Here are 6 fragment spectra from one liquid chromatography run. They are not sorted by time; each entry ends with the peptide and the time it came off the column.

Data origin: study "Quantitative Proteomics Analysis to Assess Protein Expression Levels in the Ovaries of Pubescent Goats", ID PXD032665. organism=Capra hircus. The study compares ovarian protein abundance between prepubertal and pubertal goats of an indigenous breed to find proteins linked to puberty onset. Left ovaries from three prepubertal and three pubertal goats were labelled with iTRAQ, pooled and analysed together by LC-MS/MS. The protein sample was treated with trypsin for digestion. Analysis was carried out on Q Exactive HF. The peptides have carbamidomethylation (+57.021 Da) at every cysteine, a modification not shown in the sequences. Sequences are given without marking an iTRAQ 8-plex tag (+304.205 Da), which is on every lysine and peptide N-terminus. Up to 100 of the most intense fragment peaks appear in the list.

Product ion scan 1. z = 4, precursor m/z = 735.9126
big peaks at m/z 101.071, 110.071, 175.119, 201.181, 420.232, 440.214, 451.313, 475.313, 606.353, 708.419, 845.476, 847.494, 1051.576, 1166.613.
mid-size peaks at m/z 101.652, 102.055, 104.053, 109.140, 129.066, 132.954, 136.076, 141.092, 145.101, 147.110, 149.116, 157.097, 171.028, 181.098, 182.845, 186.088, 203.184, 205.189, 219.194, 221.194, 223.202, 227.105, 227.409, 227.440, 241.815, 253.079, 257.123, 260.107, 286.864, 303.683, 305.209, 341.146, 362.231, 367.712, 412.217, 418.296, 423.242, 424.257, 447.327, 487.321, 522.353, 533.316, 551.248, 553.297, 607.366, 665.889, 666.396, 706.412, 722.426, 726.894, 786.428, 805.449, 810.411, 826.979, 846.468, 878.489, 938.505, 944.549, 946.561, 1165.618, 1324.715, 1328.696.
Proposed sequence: GIMQLVGQAEPENVLLVHGEAK
Match confidence: confident, 99%
Explained peaks: 101.071 immonium Q, 102.055 immonium E, 104.053 immonium M, 110.071 immonium H, 257.123 internal GQA, 305.209 intact tag, 362.231 b1, 423.242 y5++, 447.327 a2, 451.313 y1, 475.313 b2, 522.353 y2, 553.297 internal PENVL, 606.353 b3, 708.419 y4, 805.449 y12++, 845.476 y5, 847.494 b5, 944.549 y6, 946.561 b6
Recorded at 54.6 min

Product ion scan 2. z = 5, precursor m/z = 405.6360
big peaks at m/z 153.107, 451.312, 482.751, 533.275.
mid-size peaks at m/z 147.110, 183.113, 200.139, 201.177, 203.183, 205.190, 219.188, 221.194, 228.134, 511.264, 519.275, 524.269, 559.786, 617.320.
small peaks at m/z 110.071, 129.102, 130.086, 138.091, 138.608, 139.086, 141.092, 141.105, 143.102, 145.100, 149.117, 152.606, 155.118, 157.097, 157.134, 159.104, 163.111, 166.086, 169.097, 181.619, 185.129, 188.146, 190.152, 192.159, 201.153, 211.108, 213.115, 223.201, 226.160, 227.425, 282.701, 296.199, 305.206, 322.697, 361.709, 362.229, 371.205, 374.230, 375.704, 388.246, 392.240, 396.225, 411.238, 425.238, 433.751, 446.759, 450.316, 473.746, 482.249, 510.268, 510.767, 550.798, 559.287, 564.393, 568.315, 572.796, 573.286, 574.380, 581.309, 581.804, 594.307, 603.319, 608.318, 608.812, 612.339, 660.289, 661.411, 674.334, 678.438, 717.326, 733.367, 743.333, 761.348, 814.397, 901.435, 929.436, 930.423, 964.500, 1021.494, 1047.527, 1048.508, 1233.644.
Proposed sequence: SSDRVDTPALNLK
Match confidence: confident, 99%
Explained peaks: 226.160 y1++, 282.701 y2++, 375.704 b4++, 392.240 b1, 396.225 internal PALN, 425.238 b5++, 451.312 y1, 473.746 b6-H2O++, 482.751 b6++, 524.269 b7-H2O++, 533.275 b7++, 564.393 y2, 572.796 b8-H2O++, 573.286 b8-NH3++, 581.804 b8++, 594.307 b3, 608.318 b9-H2O++, 608.812 b9-NH3++, 617.320 b9++, 661.411 y3-NH3, 678.438 y3, 733.367 b4-NH3, 964.500 b6, 1047.527 b7-H2O, 1048.508 b7-NH3, 1233.644 b9
Recorded at 34.8 min

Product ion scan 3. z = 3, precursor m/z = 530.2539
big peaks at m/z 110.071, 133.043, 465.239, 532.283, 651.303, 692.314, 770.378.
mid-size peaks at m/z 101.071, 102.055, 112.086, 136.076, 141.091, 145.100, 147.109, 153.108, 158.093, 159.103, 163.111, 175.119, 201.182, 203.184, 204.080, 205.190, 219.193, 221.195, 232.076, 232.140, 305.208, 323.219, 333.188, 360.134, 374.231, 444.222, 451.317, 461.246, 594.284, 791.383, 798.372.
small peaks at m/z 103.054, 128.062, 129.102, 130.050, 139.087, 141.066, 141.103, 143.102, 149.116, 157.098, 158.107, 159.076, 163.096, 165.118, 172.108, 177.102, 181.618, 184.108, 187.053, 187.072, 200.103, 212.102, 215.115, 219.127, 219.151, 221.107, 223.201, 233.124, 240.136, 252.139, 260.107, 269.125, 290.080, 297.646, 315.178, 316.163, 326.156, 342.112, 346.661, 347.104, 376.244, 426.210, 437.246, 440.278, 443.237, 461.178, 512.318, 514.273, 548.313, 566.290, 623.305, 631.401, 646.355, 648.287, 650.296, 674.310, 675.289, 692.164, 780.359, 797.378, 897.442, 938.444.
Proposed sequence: CEGFVCAQTGR
Match confidence: confident, 99%
Explained peaks: 101.071 immonium Q, 102.055 immonium E, 112.086 immonium R-NH3, 133.043 immonium C(cam), 141.066 internal TG-H2O, 158.093 y1-NH3, 159.076 internal TG, 172.108 internal AQ-CO, 175.119 y1, 187.072 internal EG, 200.103 internal AQ, 204.080 internal CA-CO, 215.115 y2-NH3, 232.076 internal CA, 232.140 y2, 260.107 internal VC, 315.178 y3-H2O, 316.163 y3-NH3, 333.188 y3, 346.661 y6++, 360.134 internal CAQ, 437.246 a1, 443.237 y4-H2O, 444.222 y4-NH3, 461.178 internal CAQT, 461.246 y4, 465.239 b1, 514.273 y5-H2O, 532.283 y5, 566.290 a2, 594.284 b2, 623.305 a3, 651.303 b3, 674.310 y6-H2O, 675.289 y6-NH3, 692.314 y6, 770.378 a4, 780.359 b4-H2O, 791.383 y7, 798.372 b4, 897.442 b5, 938.444 y8
Recorded at 30.0 min

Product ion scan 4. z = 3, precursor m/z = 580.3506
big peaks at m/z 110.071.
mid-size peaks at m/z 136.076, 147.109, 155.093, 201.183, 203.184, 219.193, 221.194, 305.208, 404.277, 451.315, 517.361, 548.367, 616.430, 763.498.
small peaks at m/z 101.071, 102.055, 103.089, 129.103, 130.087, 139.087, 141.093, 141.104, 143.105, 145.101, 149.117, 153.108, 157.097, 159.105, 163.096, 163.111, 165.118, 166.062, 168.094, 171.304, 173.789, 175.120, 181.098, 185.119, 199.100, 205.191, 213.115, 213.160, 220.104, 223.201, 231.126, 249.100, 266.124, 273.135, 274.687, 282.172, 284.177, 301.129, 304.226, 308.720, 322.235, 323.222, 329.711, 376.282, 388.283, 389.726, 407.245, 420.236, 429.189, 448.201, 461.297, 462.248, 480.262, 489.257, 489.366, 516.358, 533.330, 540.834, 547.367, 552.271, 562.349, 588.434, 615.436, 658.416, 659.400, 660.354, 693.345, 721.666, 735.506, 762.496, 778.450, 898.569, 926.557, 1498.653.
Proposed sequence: VLVFYHQPK
Match confidence: confident, 99%
Explained peaks: 101.071 immonium Q, 110.071 immonium H, 136.076 immonium Y, 213.160 internal LV, 266.124 internal HQ, 274.687 y2++, 301.129 internal YH, 305.208 intact tag, 376.282 a1, 404.277 b1, 407.245 y4++, 429.189 internal YHQ, 451.315 y1, 480.262 y5-NH3++, 489.366 a2, 517.361 b2, 548.367 y2, 588.434 a3, 616.430 b3, 658.416 y3-H2O, 659.400 y3-NH3, 735.506 a4, 763.498 b4, 898.569 a5, 926.557 b5
Recorded at 41.5 min

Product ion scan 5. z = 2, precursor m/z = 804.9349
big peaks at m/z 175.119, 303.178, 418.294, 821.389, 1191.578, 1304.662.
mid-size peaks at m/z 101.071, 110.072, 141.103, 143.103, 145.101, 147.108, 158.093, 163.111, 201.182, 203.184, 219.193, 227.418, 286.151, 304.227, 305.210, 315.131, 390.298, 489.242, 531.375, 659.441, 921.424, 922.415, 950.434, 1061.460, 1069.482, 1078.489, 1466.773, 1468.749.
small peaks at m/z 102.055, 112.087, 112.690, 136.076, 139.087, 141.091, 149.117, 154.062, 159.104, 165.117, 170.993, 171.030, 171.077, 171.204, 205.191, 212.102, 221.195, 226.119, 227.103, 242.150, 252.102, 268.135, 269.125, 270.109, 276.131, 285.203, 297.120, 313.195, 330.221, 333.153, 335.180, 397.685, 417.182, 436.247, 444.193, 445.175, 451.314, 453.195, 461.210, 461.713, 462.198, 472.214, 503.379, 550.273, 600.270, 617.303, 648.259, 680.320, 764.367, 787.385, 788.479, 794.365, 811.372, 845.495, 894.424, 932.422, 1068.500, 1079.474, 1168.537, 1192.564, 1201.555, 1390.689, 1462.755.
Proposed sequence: LLQEGFQGEQR
Match confidence: confident, 99%
Explained peaks: 101.071 immonium Q, 102.055 immonium E, 112.087 immonium R-NH3, 158.093 y1-NH3, 175.119 y1, 286.151 y2-NH3, 297.120 internal QEG-H2O, 303.178 y2, 305.210 intact tag, 315.131 internal QEG, 333.153 internal GFQ, 390.298 a1, 418.294 b1, 462.198 internal QEGF, 472.214 y4-NH3, 489.242 y4, 503.379 a2, 531.375 b2, 600.270 y5-NH3, 617.303 y5, 659.441 b3, 764.367 y6, 788.479 b4, 821.389 y7, 845.495 b5, 932.422 y8-H2O, 950.434 y8, 1061.460 y9-NH3, 1078.489 y9, 1191.578 y10
Recorded at 39.6 min

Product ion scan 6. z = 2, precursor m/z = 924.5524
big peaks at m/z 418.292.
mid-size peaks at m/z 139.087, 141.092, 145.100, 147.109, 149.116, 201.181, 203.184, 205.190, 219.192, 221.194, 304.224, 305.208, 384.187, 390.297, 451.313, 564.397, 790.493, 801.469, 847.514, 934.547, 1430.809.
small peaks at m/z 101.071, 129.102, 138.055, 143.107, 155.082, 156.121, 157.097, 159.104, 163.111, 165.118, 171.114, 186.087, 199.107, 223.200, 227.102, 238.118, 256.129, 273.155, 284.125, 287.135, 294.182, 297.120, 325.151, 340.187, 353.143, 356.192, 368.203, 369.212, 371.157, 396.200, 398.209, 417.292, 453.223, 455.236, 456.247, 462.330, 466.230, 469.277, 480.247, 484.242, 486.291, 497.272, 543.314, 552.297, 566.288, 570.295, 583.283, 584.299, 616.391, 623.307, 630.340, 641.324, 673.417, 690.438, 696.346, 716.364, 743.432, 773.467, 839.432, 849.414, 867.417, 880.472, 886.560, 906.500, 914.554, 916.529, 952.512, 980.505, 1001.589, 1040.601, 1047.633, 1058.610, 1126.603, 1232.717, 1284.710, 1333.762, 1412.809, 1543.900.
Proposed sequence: LPTGQISGPEIK
Match confidence: confident, 99%
Explained peaks: 101.071 immonium Q, 238.118 internal PTG-H2O, 256.129 internal PTG, 284.125 internal GPE, 287.135 internal TGQ, 340.187 internal PEI, 371.157 internal SGPE, 384.187 internal PTGQ, 390.297 a1, 418.292 b1, 451.313 y1, 497.272 internal PTGQI, 564.397 y2, 584.299 internal PTGQIS, 616.391 b3, 673.417 b4, 773.467 y4-NH3, 790.493 y4, 801.469 b5, 847.514 y5, 886.560 a6, 914.554 b6, 916.529 y6-H2O, 934.547 y6, 1001.589 b7, 1040.601 b8-H2O, 1047.633 y7, 1058.610 b8, 1232.717 y9, 1284.710 b10, 1333.762 y10, 1412.809 y11-H2O, 1430.809 y11
Recorded at 41.4 min